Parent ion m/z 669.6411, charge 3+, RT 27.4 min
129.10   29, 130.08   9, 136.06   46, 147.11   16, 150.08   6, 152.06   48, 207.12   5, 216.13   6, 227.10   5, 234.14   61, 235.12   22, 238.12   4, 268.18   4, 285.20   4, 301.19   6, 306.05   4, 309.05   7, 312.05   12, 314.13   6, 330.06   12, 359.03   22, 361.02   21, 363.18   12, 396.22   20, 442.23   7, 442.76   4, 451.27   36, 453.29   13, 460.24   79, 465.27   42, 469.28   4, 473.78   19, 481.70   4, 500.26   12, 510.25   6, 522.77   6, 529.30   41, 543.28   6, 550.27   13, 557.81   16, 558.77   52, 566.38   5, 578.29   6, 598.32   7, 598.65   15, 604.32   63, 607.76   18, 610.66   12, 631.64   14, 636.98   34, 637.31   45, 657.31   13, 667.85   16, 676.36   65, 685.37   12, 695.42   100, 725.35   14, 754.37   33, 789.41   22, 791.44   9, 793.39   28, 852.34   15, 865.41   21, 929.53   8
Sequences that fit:
* KRVS(+79.97)LEPHQGPGT(+79.97)PESK	almost certain, 99%
Mods: phosphorylation on S4 and phosphorylation on T13
Calculated mass: 2005.9024 Da
Precursor error: -0.4 ppm
Matched intensity: 57%
Backbone bonds with an ion: 6 of 16
Protein: Nuclear mitotic apparatus protein 1 (NUMA1, Q14980)
Species: Homo sapiens
What each peak is:
y1-H2O	129.10
y1-NH3	130.08
y1	147.11
internal PH-CO	207.12
y2-H2O	216.13
internal EP	227.10
y2	234.14
internal PH	235.12
b2-NH3	268.18
b2	285.20
internal PES	314.13
internal PHQ	363.18
y4-H2O	442.23
b4-H3PO4	453.29
y4	460.24
b8-H3PO4 2+	465.27
y9-H2O 2+	481.70
y10-H3PO4 2+	510.25
b9-H3PO4 2+	529.30
y5-H3PO4	543.28
b10-H3PO4 2+	557.81
y11-H3PO4 2+	558.77
b5-H3PO4	566.38
b9 2+	578.29
y11 2+	607.76
precursor-H3PO4 3+	636.98
precursor-H3PO4 3+ isotope	637.31
b6-H3PO4	695.42
b13-H3PO4 2+	725.35
y8-H3PO4	754.37
b6	793.39
y8	852.34
b8-H3PO4	929.53

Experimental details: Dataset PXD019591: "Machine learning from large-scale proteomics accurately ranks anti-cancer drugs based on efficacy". Species: Homo sapiens. Recorded for this sample: material: cancer cell line. Peptides were generated by digestion with trypsin. Measurements were performed with Q Exactive Plus as the instrument.